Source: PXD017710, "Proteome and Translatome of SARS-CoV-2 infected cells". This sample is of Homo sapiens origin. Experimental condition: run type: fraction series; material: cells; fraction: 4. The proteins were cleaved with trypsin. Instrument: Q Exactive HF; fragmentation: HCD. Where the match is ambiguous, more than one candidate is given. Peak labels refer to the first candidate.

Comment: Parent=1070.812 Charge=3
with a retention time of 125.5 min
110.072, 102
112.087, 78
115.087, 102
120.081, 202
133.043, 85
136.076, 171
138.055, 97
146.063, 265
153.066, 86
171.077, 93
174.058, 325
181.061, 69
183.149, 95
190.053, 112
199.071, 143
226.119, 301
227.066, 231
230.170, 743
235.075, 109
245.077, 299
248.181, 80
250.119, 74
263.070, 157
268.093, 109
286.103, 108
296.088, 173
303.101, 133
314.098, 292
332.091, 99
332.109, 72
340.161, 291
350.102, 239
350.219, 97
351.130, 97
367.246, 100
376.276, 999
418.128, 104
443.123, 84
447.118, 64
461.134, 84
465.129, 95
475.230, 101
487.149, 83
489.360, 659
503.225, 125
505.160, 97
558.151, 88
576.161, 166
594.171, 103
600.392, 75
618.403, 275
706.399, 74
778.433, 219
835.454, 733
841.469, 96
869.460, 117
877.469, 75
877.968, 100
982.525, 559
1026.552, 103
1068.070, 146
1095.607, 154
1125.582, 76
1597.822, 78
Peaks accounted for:
  376.276 y1
  489.360 y2
  618.403 y3
  778.433 y4
  835.454 y5
  982.525 y6
  1095.607 y7
  1597.822 y11
  877.469 y12++
  174.058 b1
  303.101 b2
  418.128 b3
  505.160 b4
  600.392 y3-H2O
  487.149 b4-H2O
  146.063 a1
  226.119 internal PQ
  227.066 internal ED-H2O
  235.075 internal M[Oxidation]S
  245.077 internal ED
  263.070 internal DM[Oxidation]
  314.098 internal EDS-H2O
  332.091 internal DM[Oxidation]S-H2O
  332.109 internal EDS
  340.161 internal PQN
  350.102 internal DM[Oxidation]S
  367.246 internal PLR
  503.225 internal PQNY
  706.399 internal PLRPQN
  112.087 R-NH3 immonium
  120.081 F immonium
  133.043 C(cam) immonium
  136.076 Y immonium
  230.170 intact tag
  877.968 y12++ isotope
Suggested sequence: [Acetyl]-MEDSMDM[Oxidation]DM[Oxidation]SPLRPQNYLFGC[Carbamidomethyl]ELK[TMT6plex] (confidence 0.40); alternatively [Acetyl]-MEDSM[Oxidation]DMDM[Oxidation]SPLRPQNYLFGC[Carbamidomethyl]ELK[TMT6plex] (confidence 0.30); alternatively [Acetyl]-MEDSM[Oxidation]DM[Oxidation]DMSPLRPQNYLFGC[Carbamidomethyl]ELK[TMT6plex] (confidence 0.25)
Measured neutral mass: 3209.414 Da